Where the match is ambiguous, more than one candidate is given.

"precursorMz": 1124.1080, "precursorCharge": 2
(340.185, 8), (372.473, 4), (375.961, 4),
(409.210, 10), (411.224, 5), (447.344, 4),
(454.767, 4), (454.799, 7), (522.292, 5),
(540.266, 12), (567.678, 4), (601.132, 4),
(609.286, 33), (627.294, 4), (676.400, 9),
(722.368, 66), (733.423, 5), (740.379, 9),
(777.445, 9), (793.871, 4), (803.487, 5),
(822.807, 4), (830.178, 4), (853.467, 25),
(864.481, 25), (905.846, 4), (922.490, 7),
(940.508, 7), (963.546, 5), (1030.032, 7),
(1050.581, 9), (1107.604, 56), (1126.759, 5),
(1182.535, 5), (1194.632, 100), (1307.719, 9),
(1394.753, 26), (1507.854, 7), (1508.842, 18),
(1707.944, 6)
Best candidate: (+42.01)-ASPLESLLSISGSVSTSSTLIR
Chance of being right: 0.99
Formula: C96H167N25O36
Theoretical neutral mass: 2246.2006 Da
Precursor error: +0.4 ppm
Bonds covered: 13 of 21
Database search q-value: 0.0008
Precursor neutral mass: 2246.201 Da
Stretches of unproven order: A1-L4, S17-R22
Fragment matches:
(340.185, 8) <internal-PLE>, (372.473, 4) <n/a>, (375.961, 4) <n/a>,
(409.210, 10) <n/a>, (411.224, 5) <b(4)>, (447.344, 4) <n/a>,
(454.767, 4) <n/a>, (454.799, 7) <n/a>, (522.292, 5) <n/a>,
(540.266, 12) <b(5)>, (567.678, 4) <n/a>, (601.132, 4) <n/a>,
(609.286, 33) <b(6)-H2O>, (627.294, 4) <b(6)>, (676.400, 9) <y(6)>,
(722.368, 66) <b(7)-H2O>, (733.423, 5) <n/a>, (740.379, 9) <b(7)>,
(777.445, 9) <y(7)>, (793.871, 4) <n/a>, (803.487, 5) <n/a>,
(822.807, 4) <n/a>, (830.178, 4) <n/a>, (853.467, 25) <b(8)>,
(864.481, 25) <y(8)>, (905.846, 4) <n/a>, (922.490, 7) <b(9)-H2O>,
(940.508, 7) <b(9)>, (963.546, 5) <y(9)>, (1030.032, 7) <n/a>,
(1050.581, 9) <y(10)>, (1107.604, 56) <y(11)>, (1126.759, 5) <n/a>,
(1182.535, 5) <n/a>, (1194.632, 100) <y(12)>, (1307.719, 9) <y(13)>,
(1394.753, 26) <y(14)>, (1507.854, 7) <n/a>, (1508.842, 18) <n/a>,
(1707.944, 6) <y(17)>

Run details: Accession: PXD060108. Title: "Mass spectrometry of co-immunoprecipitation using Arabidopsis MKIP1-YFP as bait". organism=Arabidopsis thaliana. Experimental condition: strain: Col-0; extract: anti-YFP co-immunoprecipitate. Digestion enzyme: trypsin. Measurements were performed with Q Exactive as the instrument. The peak lists were processed by MaxQuant, which moves fragments of known charge to their 1+ m/z.